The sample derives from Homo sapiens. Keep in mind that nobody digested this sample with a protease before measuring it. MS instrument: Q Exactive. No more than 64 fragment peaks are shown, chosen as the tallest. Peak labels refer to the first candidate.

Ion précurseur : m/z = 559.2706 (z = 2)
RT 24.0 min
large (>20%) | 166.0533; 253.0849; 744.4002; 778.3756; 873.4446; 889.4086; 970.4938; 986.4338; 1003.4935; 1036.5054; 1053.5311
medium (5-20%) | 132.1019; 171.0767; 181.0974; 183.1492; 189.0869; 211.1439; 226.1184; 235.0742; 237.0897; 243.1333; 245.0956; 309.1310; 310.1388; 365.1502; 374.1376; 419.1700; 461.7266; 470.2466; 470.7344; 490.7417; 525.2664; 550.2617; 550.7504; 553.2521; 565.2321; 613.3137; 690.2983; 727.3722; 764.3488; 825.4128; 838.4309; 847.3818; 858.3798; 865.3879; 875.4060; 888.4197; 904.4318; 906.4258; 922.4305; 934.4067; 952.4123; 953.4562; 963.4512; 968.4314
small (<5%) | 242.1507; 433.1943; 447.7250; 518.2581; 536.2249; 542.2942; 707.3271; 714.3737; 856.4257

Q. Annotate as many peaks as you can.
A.
132.1019  y1
744.4002  y7
873.4446  y8
970.4938  y9
245.0956  b2
374.1376  b3
858.3798  b8
986.4338  b9
242.1507  y2-H2O
243.1333  y2-NH3
727.3722  y7-NH3
856.4257  y8-NH3
181.0974  b2-CH4SO
310.1388  b3-CH4SO
968.4314  b9-H2O
550.2617  parent-H2O²⁺
550.7504  parent-NH3²⁺

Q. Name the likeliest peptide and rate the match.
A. M[+15.9949]PEPRGSSQL, probability 0.99
Another precursor seems to contribute: LPQGEKVQAM[+15.9949] [z=2] - y1 166.0533, b2 211.1439, y2 237.0897, y3 365.1502, b5 525.2664, y7 778.3756, y9 1003.4935